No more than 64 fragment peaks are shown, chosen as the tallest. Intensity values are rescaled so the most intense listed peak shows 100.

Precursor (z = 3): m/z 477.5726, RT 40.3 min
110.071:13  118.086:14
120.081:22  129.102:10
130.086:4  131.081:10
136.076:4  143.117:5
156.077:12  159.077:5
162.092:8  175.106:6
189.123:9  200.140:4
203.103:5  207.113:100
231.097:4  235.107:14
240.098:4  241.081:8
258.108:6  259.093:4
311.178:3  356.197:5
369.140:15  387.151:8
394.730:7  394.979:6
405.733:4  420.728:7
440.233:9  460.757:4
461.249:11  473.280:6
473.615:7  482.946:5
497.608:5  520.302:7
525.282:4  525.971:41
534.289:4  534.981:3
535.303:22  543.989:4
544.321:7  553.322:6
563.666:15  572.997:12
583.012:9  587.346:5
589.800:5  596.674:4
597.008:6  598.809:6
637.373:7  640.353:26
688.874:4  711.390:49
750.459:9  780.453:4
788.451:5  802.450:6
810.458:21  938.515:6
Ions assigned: 156.077 [y1]; 440.233 [y3]; 553.322 [y4]; 640.353 [y5]; 711.390 [y6]; 356.197 [y6 2+]; 810.458 [y7]; 405.733 [y7 2+]; 938.515 [y8]; 534.289 [y9 2+]; 598.809 [y10 2+]; 235.107 [b2]; 460.757 [y8-H2O 2+]; 461.249 [y8-NH3 2+]; 525.282 [y9-H2O 2+]; 589.800 [y10-H2O 2+]; 207.113 [a2]; 131.081 [internal AS-CO]; 159.077 [internal AS]; 231.097 [internal EE-CO]; 240.098 [internal EQ-H2O]; 241.081 [internal EE-H2O]; 258.108 [internal EQ]; 259.093 [internal EE]; 369.140 [internal EEQ-H2O]; 387.151 [internal EEQ]; 110.071 [imm(H)]; 120.081 [imm(F)]
Proposed peptides: {"SFEEQVASIRQH": "very high, 99%"}
Monoisotopic mass: 1429.6950 Da
Precursor mass error: +0.7 ppm
Matched intensity: 57%
Backbone bonds with an ion: 9 of 11
From protein: COP9 signalosome complex subunit 4 (COPS4, Q9BT78)
Position in protein: 98-109
Taxon: Homo sapiens
Order not fixed by the main ion series: S1-F2, R10-Q11

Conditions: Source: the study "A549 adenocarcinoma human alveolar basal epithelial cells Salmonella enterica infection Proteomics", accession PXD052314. Organisms in this study: Escherichia coli and Homo sapiens. Sample details: strain: A549; material: cells. These are peptides measured without any protease digest. Mass spectrometer Orbitrap Exploris 480, fragmentation HCD.